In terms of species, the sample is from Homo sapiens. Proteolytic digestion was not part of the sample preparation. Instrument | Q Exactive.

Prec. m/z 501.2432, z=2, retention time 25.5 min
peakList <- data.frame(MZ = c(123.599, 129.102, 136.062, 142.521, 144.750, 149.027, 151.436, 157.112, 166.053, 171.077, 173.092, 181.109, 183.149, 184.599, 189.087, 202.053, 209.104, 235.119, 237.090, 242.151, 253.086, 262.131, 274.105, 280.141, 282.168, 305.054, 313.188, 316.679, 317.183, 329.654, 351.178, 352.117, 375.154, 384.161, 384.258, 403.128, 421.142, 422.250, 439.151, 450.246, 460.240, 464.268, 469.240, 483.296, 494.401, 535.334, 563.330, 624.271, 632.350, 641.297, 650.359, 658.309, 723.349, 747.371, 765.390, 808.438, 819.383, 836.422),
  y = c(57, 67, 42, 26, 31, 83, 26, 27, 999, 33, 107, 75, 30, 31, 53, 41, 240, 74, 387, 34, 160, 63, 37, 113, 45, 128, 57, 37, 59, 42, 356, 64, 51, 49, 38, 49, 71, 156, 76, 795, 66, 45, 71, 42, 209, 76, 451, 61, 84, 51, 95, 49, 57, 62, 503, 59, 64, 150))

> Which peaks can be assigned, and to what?
y1 +M(ox) at 166.053, y2 +A at 237.090, y3 +D at 352.117, y4 +S at 439.151, b2 +HA at 209.104, b3 +A at 280.141, b4 +A at 351.178, b5 +V at 450.246, b6 +I at 563.330, b6^2 at 282.168, b7 +S at 650.359, b8 +D at 765.390, b9 +A at 836.422, y2-CH4SO at 173.092, y4-H2O at 421.142, b3-H2O at 262.131, b7-H2O at 632.350, b7-H2O^2 at 316.679, b8-H2O at 747.371, a2 at 181.109, a5 at 422.250, a6 at 535.334, precursor-CH4SO^2 at 469.240, int(AAV) at 242.151, int(SDA) at 274.105, int(AAAV) at 313.188

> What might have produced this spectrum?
{"HAAAVISDAM(ox)": "99%"}

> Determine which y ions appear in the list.
y1, y2, y3 and y4.

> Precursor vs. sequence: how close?
That is an error of +7.0 ppm, since the calculated m/z is 501.2397.

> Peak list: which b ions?
b2, b3, b4, b5, b6, b7, b8 and b9.

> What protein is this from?
Leucine-zipper-like transcriptional regulator 1 (LZTR1, Q8N653), residues 391 to 400.